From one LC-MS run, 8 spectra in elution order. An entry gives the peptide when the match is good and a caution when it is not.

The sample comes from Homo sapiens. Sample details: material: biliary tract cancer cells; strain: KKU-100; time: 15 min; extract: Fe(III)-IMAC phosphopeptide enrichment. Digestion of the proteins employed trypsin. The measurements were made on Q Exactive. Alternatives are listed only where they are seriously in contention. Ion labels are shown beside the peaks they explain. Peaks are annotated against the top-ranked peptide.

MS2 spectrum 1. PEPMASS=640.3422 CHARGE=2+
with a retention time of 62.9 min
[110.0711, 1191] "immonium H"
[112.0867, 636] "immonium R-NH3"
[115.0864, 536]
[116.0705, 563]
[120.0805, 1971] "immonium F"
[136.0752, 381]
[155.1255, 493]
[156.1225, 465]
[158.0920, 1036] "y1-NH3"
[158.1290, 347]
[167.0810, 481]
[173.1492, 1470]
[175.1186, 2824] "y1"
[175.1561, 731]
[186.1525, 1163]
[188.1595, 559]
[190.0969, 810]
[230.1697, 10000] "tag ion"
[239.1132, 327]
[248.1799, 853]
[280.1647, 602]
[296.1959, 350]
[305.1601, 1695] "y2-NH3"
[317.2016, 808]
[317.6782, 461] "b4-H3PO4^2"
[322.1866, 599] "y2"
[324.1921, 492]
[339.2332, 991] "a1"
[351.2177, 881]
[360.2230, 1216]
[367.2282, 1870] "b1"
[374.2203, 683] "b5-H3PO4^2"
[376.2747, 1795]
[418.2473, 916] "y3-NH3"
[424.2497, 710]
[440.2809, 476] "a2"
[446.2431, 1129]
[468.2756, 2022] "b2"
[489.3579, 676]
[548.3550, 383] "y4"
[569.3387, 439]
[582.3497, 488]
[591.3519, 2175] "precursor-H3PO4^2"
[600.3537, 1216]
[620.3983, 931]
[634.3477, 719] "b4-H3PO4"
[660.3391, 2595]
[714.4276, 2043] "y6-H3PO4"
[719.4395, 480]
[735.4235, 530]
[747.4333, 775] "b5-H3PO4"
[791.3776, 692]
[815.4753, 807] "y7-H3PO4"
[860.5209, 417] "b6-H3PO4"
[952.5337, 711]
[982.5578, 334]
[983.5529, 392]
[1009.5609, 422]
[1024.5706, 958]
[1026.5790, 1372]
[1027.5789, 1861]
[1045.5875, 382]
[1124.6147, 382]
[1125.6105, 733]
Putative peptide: [TMT6plex]-HTPS[Phospho]IIFR
Estimated confidence: confident, 99%
Alternative assignments: none close
Source protein: Transmembrane gamma-carboxyglutamic acid protein 4 (PRRG4, Q9BZD6) | Location: 160-167
Probably mixed in: [TMT6plex]-SEVDMLK[TMT6plex], charge 2, m/z 640.37; its peaks: y1 376.2747, b2 446.2431, y2 489.3579, y3 620.3983, b4 660.3391, y4 735.4235, b5 791.3776

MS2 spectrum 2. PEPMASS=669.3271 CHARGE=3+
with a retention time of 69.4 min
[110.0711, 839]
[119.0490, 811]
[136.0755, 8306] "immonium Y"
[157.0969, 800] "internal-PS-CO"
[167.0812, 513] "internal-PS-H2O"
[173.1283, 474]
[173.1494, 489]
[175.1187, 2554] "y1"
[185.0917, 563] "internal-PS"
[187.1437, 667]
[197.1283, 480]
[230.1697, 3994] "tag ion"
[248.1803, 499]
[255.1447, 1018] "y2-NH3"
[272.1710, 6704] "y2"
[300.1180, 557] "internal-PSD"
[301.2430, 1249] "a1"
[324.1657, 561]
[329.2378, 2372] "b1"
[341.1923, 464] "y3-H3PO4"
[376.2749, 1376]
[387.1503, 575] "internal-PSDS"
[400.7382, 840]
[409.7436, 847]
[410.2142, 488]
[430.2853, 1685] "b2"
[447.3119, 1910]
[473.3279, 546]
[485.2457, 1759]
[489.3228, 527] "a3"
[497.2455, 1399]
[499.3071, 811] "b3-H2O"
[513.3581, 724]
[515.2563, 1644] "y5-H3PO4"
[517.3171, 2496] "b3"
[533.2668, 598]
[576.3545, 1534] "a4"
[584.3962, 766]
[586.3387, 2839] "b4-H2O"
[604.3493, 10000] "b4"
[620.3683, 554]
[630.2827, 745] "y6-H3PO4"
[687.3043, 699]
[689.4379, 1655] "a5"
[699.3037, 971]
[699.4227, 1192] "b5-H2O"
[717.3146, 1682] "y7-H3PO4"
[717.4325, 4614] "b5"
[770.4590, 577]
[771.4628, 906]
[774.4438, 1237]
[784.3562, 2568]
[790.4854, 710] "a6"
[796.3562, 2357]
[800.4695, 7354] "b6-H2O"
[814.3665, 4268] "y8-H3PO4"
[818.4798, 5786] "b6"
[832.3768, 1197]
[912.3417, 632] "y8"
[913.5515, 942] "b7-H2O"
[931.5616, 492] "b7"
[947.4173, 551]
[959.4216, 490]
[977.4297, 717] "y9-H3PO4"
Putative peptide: [TMT6plex]-VTSSITIYPSDSSS[Phospho]PR
Estimated confidence: fairly confident, 90%
Alternative assignments: none close
Source protein: Leucine zipper protein 1 (LUZP1, Q86V48) | Location: 792-807

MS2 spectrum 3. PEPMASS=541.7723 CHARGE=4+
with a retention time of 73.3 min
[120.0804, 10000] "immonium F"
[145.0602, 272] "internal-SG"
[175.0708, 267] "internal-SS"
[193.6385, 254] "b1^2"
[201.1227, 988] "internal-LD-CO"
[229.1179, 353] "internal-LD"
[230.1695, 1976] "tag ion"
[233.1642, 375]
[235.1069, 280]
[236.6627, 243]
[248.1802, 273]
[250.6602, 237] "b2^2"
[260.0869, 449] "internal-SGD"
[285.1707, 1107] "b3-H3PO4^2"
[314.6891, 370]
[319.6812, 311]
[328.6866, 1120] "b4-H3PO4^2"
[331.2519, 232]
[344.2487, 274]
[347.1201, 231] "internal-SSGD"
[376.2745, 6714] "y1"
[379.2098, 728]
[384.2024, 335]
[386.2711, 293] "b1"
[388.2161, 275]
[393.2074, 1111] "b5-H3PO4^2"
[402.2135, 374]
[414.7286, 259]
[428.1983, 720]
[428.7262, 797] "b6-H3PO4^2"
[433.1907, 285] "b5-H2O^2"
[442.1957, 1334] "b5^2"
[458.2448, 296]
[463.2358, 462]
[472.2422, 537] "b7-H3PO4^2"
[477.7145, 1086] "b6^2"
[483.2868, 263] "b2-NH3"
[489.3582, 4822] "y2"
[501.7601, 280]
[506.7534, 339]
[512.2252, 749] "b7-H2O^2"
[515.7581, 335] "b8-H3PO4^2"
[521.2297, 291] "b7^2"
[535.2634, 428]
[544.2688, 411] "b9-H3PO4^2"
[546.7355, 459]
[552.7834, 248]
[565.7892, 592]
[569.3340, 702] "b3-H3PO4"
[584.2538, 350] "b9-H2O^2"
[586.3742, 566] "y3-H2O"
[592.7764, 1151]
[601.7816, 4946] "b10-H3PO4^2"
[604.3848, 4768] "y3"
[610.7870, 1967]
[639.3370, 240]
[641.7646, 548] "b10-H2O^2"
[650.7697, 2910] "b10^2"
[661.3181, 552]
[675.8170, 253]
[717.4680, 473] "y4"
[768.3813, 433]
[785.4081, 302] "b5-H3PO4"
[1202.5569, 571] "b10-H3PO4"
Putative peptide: [TMT6plex]-RNS[Phospho]SEASSGDFLDLK[TMT6plex]
Estimated confidence: fairly confident, 95%
Alternative assignments: none close
Source protein: Jupiter microtubule associated homolog 1 (JPT1, Q9UK76) | Location: 85-99

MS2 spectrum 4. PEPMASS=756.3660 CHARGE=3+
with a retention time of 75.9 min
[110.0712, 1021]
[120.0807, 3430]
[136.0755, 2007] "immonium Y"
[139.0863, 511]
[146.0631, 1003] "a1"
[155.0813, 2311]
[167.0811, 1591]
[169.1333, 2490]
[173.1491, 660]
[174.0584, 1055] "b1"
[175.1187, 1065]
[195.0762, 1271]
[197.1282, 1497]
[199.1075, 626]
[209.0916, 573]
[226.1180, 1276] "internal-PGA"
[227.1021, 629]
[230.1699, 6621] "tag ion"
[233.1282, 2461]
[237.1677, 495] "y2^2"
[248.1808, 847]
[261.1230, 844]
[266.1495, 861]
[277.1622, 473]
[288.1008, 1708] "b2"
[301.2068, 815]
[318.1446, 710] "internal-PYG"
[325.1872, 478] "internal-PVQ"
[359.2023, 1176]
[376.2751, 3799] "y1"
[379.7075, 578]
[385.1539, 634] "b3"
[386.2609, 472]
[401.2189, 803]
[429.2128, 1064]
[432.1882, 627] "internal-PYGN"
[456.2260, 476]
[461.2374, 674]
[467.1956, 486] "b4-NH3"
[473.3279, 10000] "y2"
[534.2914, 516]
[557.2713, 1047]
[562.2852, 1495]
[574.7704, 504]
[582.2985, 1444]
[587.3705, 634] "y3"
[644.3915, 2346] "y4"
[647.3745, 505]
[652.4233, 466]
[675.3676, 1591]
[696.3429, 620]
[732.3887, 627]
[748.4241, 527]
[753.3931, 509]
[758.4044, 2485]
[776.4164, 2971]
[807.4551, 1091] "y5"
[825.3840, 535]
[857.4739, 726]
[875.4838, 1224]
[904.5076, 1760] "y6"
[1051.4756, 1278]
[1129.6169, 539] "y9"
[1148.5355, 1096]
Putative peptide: [Acetyl]-MNPVYS[Phospho]PVQPGAPYGNPK[TMT6plex]
Estimated confidence: fairly confident, 90%
Alternative assignments: [Acetyl]-MNPVY[Phospho]SPVQPGAPYGNPK[TMT6plex] (doubtful, 10%)
The peaks do not settle the modification site.
Source protein: Protein FAM168A (FAM168A, Q92567) | Location: 1-18

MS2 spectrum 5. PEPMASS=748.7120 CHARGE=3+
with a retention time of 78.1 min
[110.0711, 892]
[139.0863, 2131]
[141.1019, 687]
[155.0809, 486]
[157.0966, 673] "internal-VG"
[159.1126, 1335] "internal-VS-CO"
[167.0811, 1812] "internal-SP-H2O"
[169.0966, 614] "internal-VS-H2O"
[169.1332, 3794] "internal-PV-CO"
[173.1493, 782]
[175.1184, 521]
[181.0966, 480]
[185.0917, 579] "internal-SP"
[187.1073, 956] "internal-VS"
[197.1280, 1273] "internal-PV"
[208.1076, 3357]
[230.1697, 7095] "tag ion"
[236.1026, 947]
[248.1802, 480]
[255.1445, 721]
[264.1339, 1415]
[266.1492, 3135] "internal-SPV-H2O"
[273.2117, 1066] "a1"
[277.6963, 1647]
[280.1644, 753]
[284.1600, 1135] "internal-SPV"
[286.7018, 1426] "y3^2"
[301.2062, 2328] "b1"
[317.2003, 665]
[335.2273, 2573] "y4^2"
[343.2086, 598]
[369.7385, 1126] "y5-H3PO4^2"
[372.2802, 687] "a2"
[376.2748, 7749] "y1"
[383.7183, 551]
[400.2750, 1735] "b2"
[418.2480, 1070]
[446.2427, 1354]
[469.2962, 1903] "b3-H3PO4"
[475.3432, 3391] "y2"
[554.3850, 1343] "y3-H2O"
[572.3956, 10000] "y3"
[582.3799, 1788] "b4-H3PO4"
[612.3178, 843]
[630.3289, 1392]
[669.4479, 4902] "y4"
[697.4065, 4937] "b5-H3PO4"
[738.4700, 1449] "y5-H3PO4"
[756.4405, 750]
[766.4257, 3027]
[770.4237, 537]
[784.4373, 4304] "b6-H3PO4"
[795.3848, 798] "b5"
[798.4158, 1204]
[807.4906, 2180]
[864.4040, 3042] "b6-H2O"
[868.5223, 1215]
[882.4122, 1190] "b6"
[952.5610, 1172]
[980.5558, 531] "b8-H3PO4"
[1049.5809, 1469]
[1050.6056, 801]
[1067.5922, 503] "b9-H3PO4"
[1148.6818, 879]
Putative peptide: [TMT6plex]-AVS[Phospho]LDSPVSVGSS[Phospho]PPVK[TMT6plex]
Estimated confidence: fairly confident, 90%
Alternative assignments: none close
Source protein: Nuclear receptor coactivator 3 (NCOA3, Q9Y6Q9) | Location: 855-871

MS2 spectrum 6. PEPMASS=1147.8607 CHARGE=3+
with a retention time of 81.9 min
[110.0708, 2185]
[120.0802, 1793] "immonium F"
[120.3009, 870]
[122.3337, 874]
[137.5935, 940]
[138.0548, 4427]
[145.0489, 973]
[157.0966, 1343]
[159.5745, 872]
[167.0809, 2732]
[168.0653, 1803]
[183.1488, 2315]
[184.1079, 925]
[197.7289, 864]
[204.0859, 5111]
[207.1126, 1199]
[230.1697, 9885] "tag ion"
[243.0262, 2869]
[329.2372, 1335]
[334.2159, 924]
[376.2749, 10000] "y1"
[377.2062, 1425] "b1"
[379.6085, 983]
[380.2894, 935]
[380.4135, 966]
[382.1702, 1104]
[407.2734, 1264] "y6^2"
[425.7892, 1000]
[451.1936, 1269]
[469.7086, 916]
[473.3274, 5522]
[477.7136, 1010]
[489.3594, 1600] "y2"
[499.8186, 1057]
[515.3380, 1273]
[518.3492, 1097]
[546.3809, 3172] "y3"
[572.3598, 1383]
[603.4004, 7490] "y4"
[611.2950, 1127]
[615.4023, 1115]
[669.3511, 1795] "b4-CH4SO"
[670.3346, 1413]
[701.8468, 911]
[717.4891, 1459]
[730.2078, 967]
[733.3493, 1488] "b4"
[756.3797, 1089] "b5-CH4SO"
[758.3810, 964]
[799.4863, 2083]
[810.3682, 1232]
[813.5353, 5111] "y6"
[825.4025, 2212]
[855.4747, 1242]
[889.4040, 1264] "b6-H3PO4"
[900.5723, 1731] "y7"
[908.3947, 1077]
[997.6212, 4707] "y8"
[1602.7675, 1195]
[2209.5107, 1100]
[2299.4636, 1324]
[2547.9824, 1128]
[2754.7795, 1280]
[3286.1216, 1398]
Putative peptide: [TMT6plex]-M[Oxidation]QNNSS[Phospho]PSIS[Phospho]PNTSFTSDGSPSPLGGIK[TMT6plex]
Estimated confidence: doubtful, 25%
Alternative assignments: [TMT6plex]-M[Oxidation]QNNSS[Phospho]PSISPNTSFTSDGS[Phospho]PSPLGGIK[TMT6plex] (doubtful, 10%); [TMT6plex]-M[Oxidation]QNNS[Phospho]SPSIS[Phospho]PNTSFTSDGSPSPLGGIK[TMT6plex] (doubtful, 5%); [TMT6plex]-M[Oxidation]QNNSS[Phospho]PSISPNTSFTS[Phospho]DGSPSPLGGIK[TMT6plex] (doubtful, 5%)
The peaks do not settle the modification site.

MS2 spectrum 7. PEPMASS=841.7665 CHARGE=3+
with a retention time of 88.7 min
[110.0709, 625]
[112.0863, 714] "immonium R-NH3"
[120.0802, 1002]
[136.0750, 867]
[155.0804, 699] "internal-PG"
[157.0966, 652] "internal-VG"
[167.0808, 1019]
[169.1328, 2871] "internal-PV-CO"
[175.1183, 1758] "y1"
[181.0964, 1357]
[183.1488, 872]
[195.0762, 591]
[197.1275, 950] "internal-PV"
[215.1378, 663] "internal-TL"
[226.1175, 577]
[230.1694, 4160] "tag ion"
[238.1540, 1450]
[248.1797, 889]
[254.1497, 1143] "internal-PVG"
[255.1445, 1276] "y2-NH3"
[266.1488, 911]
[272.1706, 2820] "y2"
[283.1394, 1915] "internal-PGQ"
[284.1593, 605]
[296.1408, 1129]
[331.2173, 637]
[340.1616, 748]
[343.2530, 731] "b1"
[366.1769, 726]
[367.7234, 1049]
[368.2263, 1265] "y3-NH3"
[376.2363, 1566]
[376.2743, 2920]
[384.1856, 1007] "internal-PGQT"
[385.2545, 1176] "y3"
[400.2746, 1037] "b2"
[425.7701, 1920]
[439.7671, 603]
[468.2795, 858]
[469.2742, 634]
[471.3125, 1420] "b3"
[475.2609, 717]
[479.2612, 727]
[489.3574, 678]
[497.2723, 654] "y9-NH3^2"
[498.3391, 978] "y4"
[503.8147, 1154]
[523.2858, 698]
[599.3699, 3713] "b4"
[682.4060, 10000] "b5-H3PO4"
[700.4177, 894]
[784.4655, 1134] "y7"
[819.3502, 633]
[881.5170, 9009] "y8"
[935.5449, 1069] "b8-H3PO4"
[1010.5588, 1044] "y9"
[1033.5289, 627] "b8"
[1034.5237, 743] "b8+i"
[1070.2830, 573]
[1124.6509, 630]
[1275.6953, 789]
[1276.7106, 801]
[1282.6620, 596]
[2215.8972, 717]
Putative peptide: [TMT6plex]-LGAQT[Phospho]PVGVS[Phospho]TLEPGQTLLPR
Estimated confidence: tentative, 60%
Alternative assignments: [TMT6plex]-LGAQT[Phospho]PVGVST[Phospho]LEPGQTLLPR (tentative, 40%)
The peaks do not settle the modification site.
Source protein: FERM, ARHGEF and pleckstrin domain-containing protein 2 (FARP2, O94887) | Location: 18-38

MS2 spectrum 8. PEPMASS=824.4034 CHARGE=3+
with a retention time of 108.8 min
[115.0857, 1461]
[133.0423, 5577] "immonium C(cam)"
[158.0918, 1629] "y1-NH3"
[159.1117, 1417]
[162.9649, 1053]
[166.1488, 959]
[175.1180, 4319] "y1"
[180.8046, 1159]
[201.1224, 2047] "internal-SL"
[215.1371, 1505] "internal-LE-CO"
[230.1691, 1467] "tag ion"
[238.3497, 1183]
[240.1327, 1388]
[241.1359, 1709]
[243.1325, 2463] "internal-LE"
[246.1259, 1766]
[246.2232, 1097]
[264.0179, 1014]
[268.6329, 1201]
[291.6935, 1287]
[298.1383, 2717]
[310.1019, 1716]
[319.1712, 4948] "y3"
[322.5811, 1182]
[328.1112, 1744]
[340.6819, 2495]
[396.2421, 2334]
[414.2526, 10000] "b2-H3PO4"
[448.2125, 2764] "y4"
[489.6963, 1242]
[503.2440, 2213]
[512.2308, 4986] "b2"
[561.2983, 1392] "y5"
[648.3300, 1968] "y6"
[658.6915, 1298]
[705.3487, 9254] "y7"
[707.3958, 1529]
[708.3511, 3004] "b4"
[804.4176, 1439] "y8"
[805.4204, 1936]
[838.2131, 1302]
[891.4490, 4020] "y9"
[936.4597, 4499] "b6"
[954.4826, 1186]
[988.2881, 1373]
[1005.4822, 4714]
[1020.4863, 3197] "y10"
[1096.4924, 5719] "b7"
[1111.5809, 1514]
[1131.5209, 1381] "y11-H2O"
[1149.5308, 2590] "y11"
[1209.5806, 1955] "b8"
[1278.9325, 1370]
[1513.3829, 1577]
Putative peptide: [TMT6plex]-TT[Phospho]PVDLC[Carbamidomethyl]LLEESVGSLEGSR
Estimated confidence: leaning, 80%
Alternative assignments: [TMT6plex]-T[Phospho]TPVDLC[Carbamidomethyl]LLEESVGSLEGSR (doubtful, 20%)
The peaks do not settle the modification site.
Source protein: Protein mono-ADP-ribosyltransferase PARP4 (PARP4, Q9UKK3) | Location: 1493-1512